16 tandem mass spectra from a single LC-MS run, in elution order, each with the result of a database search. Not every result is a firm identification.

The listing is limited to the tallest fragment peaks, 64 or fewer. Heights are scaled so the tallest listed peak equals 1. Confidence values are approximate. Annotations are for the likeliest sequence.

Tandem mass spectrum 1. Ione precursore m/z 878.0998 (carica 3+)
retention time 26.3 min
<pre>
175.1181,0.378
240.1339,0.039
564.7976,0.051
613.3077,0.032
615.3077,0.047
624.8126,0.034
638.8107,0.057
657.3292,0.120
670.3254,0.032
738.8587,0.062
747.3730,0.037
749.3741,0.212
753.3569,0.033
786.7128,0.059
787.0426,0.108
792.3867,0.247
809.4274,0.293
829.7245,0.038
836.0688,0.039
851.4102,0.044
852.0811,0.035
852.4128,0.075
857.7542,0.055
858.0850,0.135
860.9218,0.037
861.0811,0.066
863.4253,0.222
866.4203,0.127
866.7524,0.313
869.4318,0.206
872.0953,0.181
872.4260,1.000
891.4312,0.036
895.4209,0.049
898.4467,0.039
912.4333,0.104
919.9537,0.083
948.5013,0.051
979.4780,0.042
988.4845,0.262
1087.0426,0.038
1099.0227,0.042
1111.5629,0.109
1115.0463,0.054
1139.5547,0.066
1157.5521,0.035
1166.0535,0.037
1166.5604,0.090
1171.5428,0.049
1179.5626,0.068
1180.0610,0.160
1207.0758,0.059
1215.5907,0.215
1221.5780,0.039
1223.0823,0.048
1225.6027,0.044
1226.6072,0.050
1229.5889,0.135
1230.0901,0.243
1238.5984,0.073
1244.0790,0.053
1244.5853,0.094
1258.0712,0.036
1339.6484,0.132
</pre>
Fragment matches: 872.4260 is prec-NH3³⁺ | 175.1181 is y1 | 809.4274 is y6 | 988.4845 is y15²⁺ | 792.3867 is y19³⁺ | 1230.0901 is b20²⁺ 13C | 749.3741 is y18³⁺ | 869.4318 is y13²⁺ | 872.0953 is prec-H2O³⁺ | 1180.0610 is b19²⁺ | 1229.5889 is b20²⁺ | 1339.6484 is y10-NH3 | 657.3292 is b6 | 1111.5629 is y8-NH3 | 912.4333 is b15²⁺ | 1244.5853 is y20-NH3²⁺ 13C | 919.9537 is y14²⁺ | 1179.5626 is y19-NH3²⁺ | 1139.5547 is b10 | 738.8587 is y11-NH3²⁺ | 638.8107 is b11²⁺ | 1115.0463 is y18-NH3²⁺ | 1244.0790 is y20-NH3²⁺ | 948.5013 is y7-NH3 | 564.7976 is y8²⁺ | 1226.6072 is y9-NH3 13C | 1171.5428 is b19-NH3²⁺ | 1225.6027 is y9-NH3 | 979.4780 is y15-H2O²⁺ | 240.1339 is b2-H2O | 860.9218 is y13-NH3²⁺ | 747.3730 is y11²⁺ | 613.3077 is y9-NH3²⁺ | 670.3254 is y10-NH3²⁺
Top candidate: KEEGGRHTPFHNNYRPQFYVR
Certainty: 0.90
Theoretical neutral mass: 2631.2843 Da; Share of listed intensity explained: 68%; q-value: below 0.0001; Residues the ladder does not order: K1-E2, G4-R6, P9-F10, Y14-R15, P16-Y19

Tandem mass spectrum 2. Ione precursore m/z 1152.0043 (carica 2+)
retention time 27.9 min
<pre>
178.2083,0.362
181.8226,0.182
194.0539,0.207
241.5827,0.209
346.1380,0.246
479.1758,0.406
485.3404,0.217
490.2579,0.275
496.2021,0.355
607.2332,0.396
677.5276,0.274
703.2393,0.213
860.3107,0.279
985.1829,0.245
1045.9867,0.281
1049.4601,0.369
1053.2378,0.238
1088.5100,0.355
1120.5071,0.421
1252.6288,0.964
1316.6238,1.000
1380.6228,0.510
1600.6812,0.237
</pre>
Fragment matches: 1316.6238 is y13-CH4SO | 1380.6228 is y13 | 479.1758 is b4 | 607.2332 is b5 | 490.2579 is y5 | 346.1380 is b3-H2O
Top candidate: DTFDQMGKPAVSM(+15.99)QM(+15.99)NSQGAK
Certainty: 0.60

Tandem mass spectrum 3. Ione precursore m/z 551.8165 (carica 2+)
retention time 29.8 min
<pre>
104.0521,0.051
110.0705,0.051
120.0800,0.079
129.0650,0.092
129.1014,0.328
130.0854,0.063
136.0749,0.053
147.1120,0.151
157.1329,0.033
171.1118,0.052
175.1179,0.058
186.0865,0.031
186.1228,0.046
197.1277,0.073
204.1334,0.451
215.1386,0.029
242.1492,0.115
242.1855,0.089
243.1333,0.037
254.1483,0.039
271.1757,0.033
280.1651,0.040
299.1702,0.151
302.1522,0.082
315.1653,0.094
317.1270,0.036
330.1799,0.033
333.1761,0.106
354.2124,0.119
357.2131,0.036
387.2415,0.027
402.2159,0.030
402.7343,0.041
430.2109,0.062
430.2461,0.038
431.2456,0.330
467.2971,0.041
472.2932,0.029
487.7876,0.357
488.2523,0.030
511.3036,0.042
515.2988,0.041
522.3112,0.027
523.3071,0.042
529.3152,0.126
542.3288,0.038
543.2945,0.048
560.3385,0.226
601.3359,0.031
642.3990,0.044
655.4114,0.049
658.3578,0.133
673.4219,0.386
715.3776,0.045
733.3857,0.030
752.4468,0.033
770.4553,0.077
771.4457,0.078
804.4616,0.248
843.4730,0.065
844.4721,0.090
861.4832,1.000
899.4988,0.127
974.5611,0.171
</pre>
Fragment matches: 861.4832 is y8 | 204.1334 is y2 | 673.4219 is y6 | 487.7876 is y9²⁺ | 431.2456 is y8²⁺ | 129.1014 is y1-H2O | 804.4616 is y7 | 560.3385 is y5 | 974.5611 is y9 | 147.1120 is y1 | 299.1702 is b4 | 899.4988 is b9 | 242.1492 is b3 | 333.1761 is y3 | 315.1653 is y3-H2O | 129.0650 is b2 | 242.1855 is int. LK | 302.1522 is int. LGM | 770.4553 is b8 | 843.4730 is y8-H2O | 130.0854 is y1-NH3 | 430.2109 is b5 | 171.1118 is int. LG | 104.0521 is M immonium | 655.4114 is y6-H2O | 543.2945 is b6 | 186.1228 is y2-H2O | 523.3071 is y10²⁺ | 515.2988 is a6 | 402.7343 is y7²⁺ | 542.3288 is y5-H2O | 430.2461 is int. GMLK | 357.2131 is int. KVE | 752.4468 is b8-H2O | 271.1757 is a4 | 402.2159 is a5 | 472.2932 is int. MLKV
Top candidate: GALGMLKVEGK
Certainty: 0.99
Theoretical neutral mass: 1101.6216 Da; Share of listed intensity explained: 79%; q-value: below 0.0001; Residues the ladder does not order: K7-V8

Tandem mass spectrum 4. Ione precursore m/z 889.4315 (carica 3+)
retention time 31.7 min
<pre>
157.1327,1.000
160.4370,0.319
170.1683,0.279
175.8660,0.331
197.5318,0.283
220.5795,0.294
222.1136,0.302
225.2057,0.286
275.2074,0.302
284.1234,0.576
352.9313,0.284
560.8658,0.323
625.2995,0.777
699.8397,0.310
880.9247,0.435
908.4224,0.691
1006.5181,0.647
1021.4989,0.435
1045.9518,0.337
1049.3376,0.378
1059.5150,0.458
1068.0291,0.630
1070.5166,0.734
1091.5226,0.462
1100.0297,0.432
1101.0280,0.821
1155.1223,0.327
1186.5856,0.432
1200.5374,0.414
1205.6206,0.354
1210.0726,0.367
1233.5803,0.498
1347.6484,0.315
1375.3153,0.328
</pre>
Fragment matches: 157.1327 is a2 | 625.2995 is int. PRNDAA | 1070.5166 is y9 | 1006.5181 is y9-CH4SO | 1068.0291 is y19-CH4SO²⁺ | 284.1234 is int. PAD | 1233.5803 is y10 | 1091.5226 is y19-NH3²⁺ | 1021.4989 is b10 | 1100.0297 is y19²⁺ | 1205.6206 is b12 | 275.2074 is y2
Top candidate: ALPADPRNDAAINNYTTM(+15.99)ESMVKK
Certainty: 0.50
Could also be: ALPADPRNDAAINNYTTMESM(+15.99)VKK 0.40
Too few site-determining ions to place the modification firmly.

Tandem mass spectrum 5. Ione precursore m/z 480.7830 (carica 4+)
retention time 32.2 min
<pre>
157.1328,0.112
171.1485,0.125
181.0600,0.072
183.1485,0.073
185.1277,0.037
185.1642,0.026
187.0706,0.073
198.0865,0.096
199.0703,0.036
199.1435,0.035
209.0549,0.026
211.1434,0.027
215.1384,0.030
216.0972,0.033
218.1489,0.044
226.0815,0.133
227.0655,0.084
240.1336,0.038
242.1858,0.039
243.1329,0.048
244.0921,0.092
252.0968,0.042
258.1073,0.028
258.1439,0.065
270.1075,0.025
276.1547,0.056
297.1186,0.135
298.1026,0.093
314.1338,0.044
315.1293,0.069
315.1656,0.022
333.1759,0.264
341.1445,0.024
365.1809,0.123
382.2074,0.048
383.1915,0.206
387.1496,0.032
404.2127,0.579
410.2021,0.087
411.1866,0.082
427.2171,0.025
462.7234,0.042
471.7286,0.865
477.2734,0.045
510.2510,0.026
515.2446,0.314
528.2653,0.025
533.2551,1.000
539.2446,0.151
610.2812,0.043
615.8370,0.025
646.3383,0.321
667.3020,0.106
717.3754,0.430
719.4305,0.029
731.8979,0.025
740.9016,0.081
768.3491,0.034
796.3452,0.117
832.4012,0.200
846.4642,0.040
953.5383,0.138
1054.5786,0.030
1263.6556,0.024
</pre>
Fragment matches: 953.5383 is y9 | 171.1485 is a2 | 740.9016 is y14²⁺ | 477.2734 is y9²⁺ | 218.1489 is y2 | 199.1435 is b2 | 1054.5786 is y10 | 719.4305 is y7 | 731.8979 is y14-H2O²⁺
Top candidate: VVLKPSELTPHTSSIIAK
Certainty: 0.90
Theoretical neutral mass: 1919.1092 Da; Share of listed intensity explained: 7%; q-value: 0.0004; Residues the ladder does not order: L3-K4, P5-L8, P10-H11, T12-I16, A17-K18

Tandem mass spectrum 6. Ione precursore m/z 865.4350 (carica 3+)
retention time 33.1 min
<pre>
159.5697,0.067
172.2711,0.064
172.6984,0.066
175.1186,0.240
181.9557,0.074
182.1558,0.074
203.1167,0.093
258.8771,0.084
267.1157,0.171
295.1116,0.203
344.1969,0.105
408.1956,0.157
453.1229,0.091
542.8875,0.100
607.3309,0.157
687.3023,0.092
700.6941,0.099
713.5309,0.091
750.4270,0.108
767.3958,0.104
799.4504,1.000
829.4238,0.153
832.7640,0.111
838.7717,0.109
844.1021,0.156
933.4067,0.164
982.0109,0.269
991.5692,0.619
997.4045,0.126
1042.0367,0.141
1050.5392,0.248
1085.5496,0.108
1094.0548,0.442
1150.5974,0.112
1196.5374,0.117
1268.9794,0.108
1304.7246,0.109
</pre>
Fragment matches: 799.4504 is y15²⁺ | 991.5692 is y10 | 1094.0548 is y20²⁺ | 982.0109 is y18²⁺ | 1050.5392 is y19²⁺ | 175.1186 is y1 | 295.1116 is b2 | 267.1157 is a2 | 933.4067 is b8-CH4SO | 408.1956 is b3 | 844.1021 is prec-CH4SO³⁺ | 997.4045 is b8 | 1150.5974 is y21²⁺ | 1304.7246 is y13 | 1085.5496 is y20-NH3²⁺ | 750.4270 is y7 | 344.1969 is b3-CH4SO | 767.3958 is y21³⁺
Top candidate: M(+15.99)FLSHSYDHRVVDGALGGSFVKR
Certainty: 0.90
Theoretical neutral mass: 2593.2860 Da; Share of listed intensity explained: 70%; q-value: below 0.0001; Residues the ladder does not order: M1-F2, S6-D8, H9-R10, V11-D13, G14-L16, G17-K22

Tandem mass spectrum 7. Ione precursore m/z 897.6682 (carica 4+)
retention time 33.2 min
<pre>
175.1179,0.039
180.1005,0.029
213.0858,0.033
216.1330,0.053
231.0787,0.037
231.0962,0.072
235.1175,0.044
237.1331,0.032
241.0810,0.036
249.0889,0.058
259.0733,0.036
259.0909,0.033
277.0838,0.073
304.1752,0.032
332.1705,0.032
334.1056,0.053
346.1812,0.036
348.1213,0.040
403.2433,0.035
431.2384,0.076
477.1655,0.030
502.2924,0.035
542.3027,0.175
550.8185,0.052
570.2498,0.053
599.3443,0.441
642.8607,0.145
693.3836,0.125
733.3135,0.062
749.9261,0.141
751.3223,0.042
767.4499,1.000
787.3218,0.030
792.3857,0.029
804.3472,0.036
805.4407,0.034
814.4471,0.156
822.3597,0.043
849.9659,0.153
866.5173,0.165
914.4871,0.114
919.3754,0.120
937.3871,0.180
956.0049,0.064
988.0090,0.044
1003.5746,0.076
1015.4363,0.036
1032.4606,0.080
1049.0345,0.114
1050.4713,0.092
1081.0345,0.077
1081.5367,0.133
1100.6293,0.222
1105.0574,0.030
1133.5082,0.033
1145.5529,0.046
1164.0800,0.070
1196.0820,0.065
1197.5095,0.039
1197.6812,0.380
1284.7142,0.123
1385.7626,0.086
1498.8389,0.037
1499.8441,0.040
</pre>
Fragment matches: 767.4499 is y7 | 599.3443 is y11²⁺ | 1197.6812 is y11 | 1100.6293 is y10 | 937.3871 is b8 | 542.3027 is y5 | 866.5173 is y8 | 814.4471 is y15²⁺ | 849.9659 is y16²⁺ | 642.8607 is y12²⁺ | 749.9261 is y14²⁺ | 1081.5367 is y20²⁺ 13C | 693.3836 is y13²⁺ | 1284.7142 is y12 | 919.3754 is b8-H2O | 914.4871 is y17²⁺ | 1049.0345 is y20-CH4SO²⁺ | 1050.4713 is b9 | 1385.7626 is y13 | 1032.4606 is b9-H2O | 1081.0345 is y20²⁺ | 431.2384 is int. PPHV | 1003.5746 is y9 | 277.0838 is int. EM(+15.99) | 231.0962 is a2 | 1164.0800 is y22-CH4SO²⁺ | 1196.0820 is y22²⁺ | 956.0049 is y18-CH4SO²⁺ | 733.3135 is b6-H2O | 249.0889 is int. M(+15.99)T | 216.1330 is int. SK | 570.2498 is b5-H2O | 334.1056 is int. GEM(+15.99) | 550.8185 is y10²⁺ | 1145.5529 is y21²⁺ | 235.1175 is int. PH | 988.0090 is y18²⁺ | 822.3597 is b7 | 751.3223 is b6 | 1499.8441 is y14 13C | 348.1213 is int. M(+15.99)EA | 1197.5095 is b10 | 175.1179 is y1 | 231.0787 is int. M(+15.99)T-H2O | 1498.8389 is y14 | 241.0810 is b2-H2O | 804.3472 is b7-H2O | 259.0733 is int. EM(+15.99)-H2O | 346.1812 is y3 | 502.2924 is y9²⁺ | 805.4407 is y15-H2O²⁺ | 259.0909 is b2 | 1133.5082 is b10-CH4SO | 332.1705 is int. PPH | 237.1331 is int. HV | 477.1655 is int. EM(+15.99)EA
Top candidate: EESKNYADIM(+15.99)TEGEM(+15.99)EAELTSPPHVPKPVGNR
Certainty: 0.99
Theoretical neutral mass: 3586.6556 Da; Share of listed intensity explained: 96%; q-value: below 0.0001; Residues the ladder does not order: S3-Y6, G13-E14, P26-K27, P28-V29, G30-N31

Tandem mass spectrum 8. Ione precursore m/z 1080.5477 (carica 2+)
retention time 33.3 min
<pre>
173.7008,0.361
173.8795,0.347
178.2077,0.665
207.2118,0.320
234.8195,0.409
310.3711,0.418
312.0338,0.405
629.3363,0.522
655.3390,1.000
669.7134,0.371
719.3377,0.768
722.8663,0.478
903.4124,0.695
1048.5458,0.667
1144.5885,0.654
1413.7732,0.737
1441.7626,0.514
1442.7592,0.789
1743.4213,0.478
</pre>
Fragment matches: 655.3390 is y6-CH4SO | 1442.7592 is b12 13C | 719.3377 is y6 | 903.4124 is b7 | 1048.5458 is prec-CH4SO²⁺ | 1144.5885 is b9 | 629.3363 is y11²⁺ | 1441.7626 is b12
Top candidate: RC(+57.02)NLMLDKIPTVPM(+15.99)AQEK
Certainty: 0.60

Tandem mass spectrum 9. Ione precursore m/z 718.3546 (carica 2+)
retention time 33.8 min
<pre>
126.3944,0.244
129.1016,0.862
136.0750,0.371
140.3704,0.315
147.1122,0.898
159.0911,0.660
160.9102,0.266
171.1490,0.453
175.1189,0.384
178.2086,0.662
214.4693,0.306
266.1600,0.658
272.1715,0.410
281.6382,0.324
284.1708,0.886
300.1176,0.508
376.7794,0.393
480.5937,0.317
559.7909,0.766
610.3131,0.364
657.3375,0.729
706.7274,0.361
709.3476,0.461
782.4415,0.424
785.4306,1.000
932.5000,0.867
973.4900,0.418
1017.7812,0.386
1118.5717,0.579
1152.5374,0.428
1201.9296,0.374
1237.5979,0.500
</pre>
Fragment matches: 785.4306 is y6 | 147.1122 is y1 | 284.1708 is y2 | 932.5000 is y7 | 129.1016 is y1-H2O | 559.7909 is y8²⁺ | 657.3375 is y5 | 159.0911 is W immonium | 266.1600 is y2-H2O | 1118.5717 is y8 | 300.1176 is b3-H2O | 709.3476 is prec-H2O²⁺ | 1152.5374 is b9 | 610.3131 is y9²⁺
Top candidate: ESTWFKELMHK
Certainty: 0.99
Theoretical neutral mass: 1434.6966 Da; Share of listed intensity explained: 58%; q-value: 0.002; Residues the ladder does not order: E1-S2, E7-M9

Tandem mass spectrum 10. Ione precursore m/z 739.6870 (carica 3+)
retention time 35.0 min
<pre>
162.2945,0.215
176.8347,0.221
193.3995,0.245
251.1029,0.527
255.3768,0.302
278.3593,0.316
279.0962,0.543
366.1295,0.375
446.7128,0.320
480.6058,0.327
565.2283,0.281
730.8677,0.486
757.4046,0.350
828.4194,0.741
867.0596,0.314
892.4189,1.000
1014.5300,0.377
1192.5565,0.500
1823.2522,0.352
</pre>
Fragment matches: 892.4189 is y7 | 828.4194 is y7-CH4SO | 279.0962 is b2 | 251.1029 is a2 | 1192.5565 is y10 | 366.1295 is b3 | 446.7128 is y7²⁺
Top candidate: YDSAYQLAINSVPSKM(+15.99)EER
Certainty: 0.60

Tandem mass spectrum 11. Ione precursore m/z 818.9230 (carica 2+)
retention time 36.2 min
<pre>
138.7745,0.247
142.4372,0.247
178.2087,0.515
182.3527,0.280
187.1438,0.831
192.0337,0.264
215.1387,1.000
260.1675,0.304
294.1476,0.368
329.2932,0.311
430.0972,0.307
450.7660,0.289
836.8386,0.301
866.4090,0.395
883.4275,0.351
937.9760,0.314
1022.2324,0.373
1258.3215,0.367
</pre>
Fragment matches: 215.1387 is b2 | 187.1438 is a2 | 294.1476 is y2 | 883.4275 is b8
Top candidate: TIIMATHDYALLM(+15.99)K
Certainty: 0.60

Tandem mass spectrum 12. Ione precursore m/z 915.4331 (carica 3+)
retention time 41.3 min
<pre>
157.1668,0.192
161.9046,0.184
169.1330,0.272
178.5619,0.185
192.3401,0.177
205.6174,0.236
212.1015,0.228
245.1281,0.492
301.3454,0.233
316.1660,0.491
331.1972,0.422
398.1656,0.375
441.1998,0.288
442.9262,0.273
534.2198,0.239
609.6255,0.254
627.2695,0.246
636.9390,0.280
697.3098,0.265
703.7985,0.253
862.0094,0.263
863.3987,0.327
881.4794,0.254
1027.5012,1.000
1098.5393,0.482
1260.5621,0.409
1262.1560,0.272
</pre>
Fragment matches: 1027.5012 is y10 | 316.1660 is int. PFA | 1098.5393 is y11 | 331.1972 is y3 | 1260.5621 is b11 | 398.1656 is int. DPNA | 863.3987 is b7 | 441.1998 is int. PVDE
Top candidate: EVKLM(+15.99)MDPNADPFAAAPVDENAAPSK
Certainty: 0.35
Could also be: EVKLMM(+15.99)DPNADPFAAAPVDENAAPSK 0.25
Too few site-determining ions to place the modification firmly.

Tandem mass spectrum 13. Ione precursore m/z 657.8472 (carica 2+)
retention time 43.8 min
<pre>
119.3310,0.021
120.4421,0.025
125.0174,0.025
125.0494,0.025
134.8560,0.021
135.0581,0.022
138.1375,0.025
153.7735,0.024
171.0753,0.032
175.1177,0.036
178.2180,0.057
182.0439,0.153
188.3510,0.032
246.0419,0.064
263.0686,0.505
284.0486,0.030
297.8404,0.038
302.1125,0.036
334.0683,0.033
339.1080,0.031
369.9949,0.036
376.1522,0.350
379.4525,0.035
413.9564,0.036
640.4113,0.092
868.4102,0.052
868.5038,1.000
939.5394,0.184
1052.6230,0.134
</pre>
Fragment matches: 868.5038 is y8 | 263.0686 is b2 | 376.1522 is b3 | 939.5394 is y9 | 1052.6230 is y10 | 640.4113 is y6 | 175.1177 is y1
Top candidate: DM(+15.99)LAPMPIVGVR
Certainty: 0.90
Theoretical neutral mass: 1313.6836 Da; Share of listed intensity explained: 73%; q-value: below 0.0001; Residues the ladder does not order: D1-M2, P5-M6, P7-V11

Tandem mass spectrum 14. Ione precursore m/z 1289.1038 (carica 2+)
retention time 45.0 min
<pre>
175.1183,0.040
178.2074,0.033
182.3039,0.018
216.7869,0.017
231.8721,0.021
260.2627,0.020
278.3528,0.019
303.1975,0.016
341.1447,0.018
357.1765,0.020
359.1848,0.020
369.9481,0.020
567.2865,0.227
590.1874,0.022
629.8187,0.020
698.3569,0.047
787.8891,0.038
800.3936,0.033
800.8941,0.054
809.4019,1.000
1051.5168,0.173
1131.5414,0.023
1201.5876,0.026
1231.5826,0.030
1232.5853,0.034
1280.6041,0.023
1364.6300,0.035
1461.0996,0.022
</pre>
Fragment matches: 809.4019 is y14²⁺ | 567.2865 is y5 | 800.8941 is y14-NH3²⁺ | 175.1183 is y1 | 1364.6300 is y12 | 800.3936 is y14-H2O²⁺ | 1231.5826 is y22²⁺ | 1201.5876 is y11 | 1280.6041 is prec-NH3²⁺ | 357.1765 is b3
Top candidate: DLQTAMQGDPRYASTIFDAGTYR
Certainty: 0.90
Theoretical neutral mass: 2576.1966 Da; Share of listed intensity explained: 72%; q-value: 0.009; Residues the ladder does not order: L2-Q3, T4-D9, P10-R11, A13-D18, A19-Y22

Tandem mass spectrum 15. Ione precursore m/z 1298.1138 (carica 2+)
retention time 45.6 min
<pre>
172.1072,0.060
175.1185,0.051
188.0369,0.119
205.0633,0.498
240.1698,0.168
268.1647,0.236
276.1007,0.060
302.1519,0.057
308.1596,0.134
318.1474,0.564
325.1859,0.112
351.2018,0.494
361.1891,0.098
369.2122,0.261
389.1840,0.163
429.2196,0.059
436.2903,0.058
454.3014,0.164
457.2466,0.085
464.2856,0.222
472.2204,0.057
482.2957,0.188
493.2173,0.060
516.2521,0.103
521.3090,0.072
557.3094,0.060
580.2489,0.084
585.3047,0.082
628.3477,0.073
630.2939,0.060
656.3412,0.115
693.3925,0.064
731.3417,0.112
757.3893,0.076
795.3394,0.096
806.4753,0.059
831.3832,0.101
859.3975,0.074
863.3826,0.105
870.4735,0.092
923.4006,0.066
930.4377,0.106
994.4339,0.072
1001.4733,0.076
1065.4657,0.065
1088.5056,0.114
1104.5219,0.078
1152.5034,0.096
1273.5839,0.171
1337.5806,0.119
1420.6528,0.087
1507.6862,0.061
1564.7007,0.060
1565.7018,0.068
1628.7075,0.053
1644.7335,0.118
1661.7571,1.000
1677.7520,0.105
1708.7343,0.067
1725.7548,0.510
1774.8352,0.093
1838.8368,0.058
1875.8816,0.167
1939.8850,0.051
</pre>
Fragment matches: 1661.7571 is y17-CH4SO | 318.1474 is b3 | 1725.7548 is y17 | 205.0633 is b2 | 369.2122 is int. PGIT | 268.1647 is int. PGI | 482.2957 is int. PGITL | 1273.5839 is y13-CH4SO | 1875.8816 is y19-CH4SO | 389.1840 is b4 | 1337.5806 is y13 | 656.3412 is b7 | 1088.5056 is y11-CH4SO | 325.1859 is b4-CH4SO | 731.3417 is y7-CH4SO | 930.4377 is y9-CH4SO | 863.3826 is y17²⁺ | 516.2521 is y5-CH4SO | 831.3832 is y17-CH4SO²⁺ | 361.1891 is a4 | 795.3394 is y7 | 1152.5034 is y11 | 1774.8352 is y18-CH4SO | 870.4735 is b9 | 1420.6528 is y14-CH4SO | 580.2489 is y5 | 1001.4733 is y10-CH4SO | 757.3893 is b8 | 859.3975 is y8-CH4SO | 628.3477 is a7 | 994.4339 is y9 | 1565.7018 is y16-CH4SO 13C | 1708.7343 is y17-NH3 | 923.4006 is y8 | 1065.4657 is y10 | 693.3925 is b8-CH4SO | 1507.6862 is y15-CH4SO | 493.2173 is y4 | 1564.7007 is y16-CH4SO | 630.2939 is y6-CH4SO | 429.2196 is y4-CH4SO | 806.4753 is b9-CH4SO | 1838.8368 is y18 | 1628.7075 is y16 | 175.1185 is y1 | 1939.8850 is y19
Top candidate: GM(+15.99)LAPGITLPGSFGQSAAQTNSGNM(+15.99)R
Certainty: 0.99
Theoretical neutral mass: 2594.2217 Da; Share of listed intensity explained: 75%; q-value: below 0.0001; Residues the ladder does not order: G1-M2, P5-I7, G11-F13, G14-Q15, T20-N21, G23-M25

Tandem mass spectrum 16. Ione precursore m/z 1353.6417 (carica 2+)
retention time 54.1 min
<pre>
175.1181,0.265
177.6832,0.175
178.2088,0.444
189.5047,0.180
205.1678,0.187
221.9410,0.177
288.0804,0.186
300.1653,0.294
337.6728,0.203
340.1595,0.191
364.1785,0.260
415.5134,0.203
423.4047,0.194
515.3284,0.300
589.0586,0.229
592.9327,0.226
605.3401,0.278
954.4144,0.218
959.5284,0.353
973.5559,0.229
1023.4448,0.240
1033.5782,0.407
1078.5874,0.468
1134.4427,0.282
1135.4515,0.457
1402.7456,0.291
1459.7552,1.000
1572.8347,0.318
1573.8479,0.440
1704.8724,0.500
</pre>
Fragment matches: 1459.7552 is y15 | 1573.8479 is y16 13C | 959.5284 is y9 | 1572.8347 is y16 | 515.3284 is y5 | 1402.7456 is y14 | 1134.4427 is b9 | 175.1181 is y1
Top candidate: YGEWLGC(+57.02)HMIGAGVTDMIAEAVVAR
Certainty: 0.90
Theoretical neutral mass: 2705.2764 Da; Share of listed intensity explained: 35%; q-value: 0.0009; Residues the ladder does not order: Y1-M9, A12-D16, M17-E20, A21-A24

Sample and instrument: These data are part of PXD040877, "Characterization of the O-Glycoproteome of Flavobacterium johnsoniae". The material is from Flavobacterium johnsoniae UW101. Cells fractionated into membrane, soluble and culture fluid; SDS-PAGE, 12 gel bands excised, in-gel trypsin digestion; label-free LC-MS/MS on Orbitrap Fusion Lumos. Sample conditions: strain: UW101; extract: SDS-PAGE gel bands, trypsin digest. The enzyme used for digestion was trypsin. The measurements were made on Orbitrap Fusion Lumos.